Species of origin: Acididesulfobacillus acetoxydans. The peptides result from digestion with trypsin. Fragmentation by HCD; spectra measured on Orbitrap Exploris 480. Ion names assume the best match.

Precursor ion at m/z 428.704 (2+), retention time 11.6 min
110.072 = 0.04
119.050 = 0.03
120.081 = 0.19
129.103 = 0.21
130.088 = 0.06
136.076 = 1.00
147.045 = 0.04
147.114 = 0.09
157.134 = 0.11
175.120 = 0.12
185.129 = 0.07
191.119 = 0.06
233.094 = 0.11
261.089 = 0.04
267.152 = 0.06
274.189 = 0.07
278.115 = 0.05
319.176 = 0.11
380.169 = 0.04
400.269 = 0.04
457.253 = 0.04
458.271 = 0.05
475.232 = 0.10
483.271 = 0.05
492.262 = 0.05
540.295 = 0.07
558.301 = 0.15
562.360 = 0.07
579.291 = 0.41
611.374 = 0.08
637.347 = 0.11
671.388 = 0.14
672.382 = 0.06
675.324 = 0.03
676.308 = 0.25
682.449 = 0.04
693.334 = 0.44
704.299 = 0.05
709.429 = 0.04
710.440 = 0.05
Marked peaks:
y1 +R: 175.120
y5: 579.291
y6 +N: 693.334
b2 +YN: 278.115
y6-H2O: 675.324
y6-NH3: 676.308
b2-NH3: 261.089
immonium F: 120.081
immonium Y: 136.076
Call: YNEAFGR (leaning)